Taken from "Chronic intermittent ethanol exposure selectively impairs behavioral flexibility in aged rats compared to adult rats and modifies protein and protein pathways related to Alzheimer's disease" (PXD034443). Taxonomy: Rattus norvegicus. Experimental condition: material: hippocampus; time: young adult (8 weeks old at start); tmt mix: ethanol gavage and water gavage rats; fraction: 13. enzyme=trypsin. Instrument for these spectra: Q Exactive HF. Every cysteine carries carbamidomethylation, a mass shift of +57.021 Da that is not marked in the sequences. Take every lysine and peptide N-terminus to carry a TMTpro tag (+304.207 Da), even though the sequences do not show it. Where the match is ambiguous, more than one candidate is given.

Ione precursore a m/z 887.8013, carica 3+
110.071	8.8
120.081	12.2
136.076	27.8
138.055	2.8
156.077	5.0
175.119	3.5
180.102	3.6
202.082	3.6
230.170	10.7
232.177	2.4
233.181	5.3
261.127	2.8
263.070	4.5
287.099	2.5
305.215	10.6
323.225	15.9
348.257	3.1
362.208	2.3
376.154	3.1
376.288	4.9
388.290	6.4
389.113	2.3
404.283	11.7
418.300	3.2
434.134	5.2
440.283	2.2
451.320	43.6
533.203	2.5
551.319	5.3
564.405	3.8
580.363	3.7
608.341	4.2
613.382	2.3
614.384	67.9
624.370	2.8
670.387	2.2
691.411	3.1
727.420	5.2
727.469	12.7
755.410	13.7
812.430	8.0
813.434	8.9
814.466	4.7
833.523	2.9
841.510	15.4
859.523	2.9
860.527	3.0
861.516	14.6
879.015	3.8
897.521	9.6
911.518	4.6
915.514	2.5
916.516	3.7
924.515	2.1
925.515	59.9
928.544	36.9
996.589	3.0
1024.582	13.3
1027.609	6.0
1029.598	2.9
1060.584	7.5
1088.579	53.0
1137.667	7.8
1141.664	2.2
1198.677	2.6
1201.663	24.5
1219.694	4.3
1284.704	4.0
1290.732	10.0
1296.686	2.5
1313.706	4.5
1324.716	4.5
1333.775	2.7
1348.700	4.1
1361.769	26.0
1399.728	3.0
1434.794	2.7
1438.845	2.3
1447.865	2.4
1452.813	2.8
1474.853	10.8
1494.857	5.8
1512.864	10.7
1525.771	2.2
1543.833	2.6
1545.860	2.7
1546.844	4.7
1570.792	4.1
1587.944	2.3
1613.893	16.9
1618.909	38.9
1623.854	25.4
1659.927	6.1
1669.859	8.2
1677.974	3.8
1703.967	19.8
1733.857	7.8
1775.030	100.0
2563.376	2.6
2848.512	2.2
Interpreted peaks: 120.081 Imm-F | 136.076 Imm-Y | 202.082 int(SN) | 261.127 int(LM[+15.9949]) | 263.070 int(M[+15.9949]D) | 287.099 int(DGN) | 305.215 intact tag | 376.154 int(LM[+15.9949]D) | 376.288 a1 | 404.283 b1 | 434.134 int(M[+15.9949]DGN) | 451.320 y1 | 551.319 b2 | 608.341 b3 | 614.384 y2 | 691.411 b4-CH4SO | 727.469 y3 | 755.410 b4 | 812.430 b5 | 841.510 y4 | 861.516 b6-CH4SO | 897.521 a6 | 911.518 y5-NH3 | 925.515 b6 | 928.544 y5 | 1024.582 b7-CH4SO | 1027.609 y6 | 1060.584 a7 | 1088.579 b7 | 1137.667 b8-CH4SO | 1141.664 y7 | 1198.677 y8 | 1201.663 b8 | 1284.704 b9-CH4SO | 1296.686 y9-NH3 | 1313.706 y9 | 1348.700 b9 | 1399.728 b10-CH4SO | 1570.792 b12-CH4SO | 1669.859 b13-CH4SO | 1733.857 b13
Proposed sequence: VM[+15.9949]GFGLYLM[+15.9949]DGNVSNIYK
Estimated confidence: 99%
Theoretical neutral mass: 2660.3839 Da
Intensity explained: 54%
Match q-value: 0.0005
Protein: Cytoplasmic FMR1-interacting protein (Cyfip2, A0A0G2JT63)
Residues: 266-283
Protein's organism: Rattus norvegicus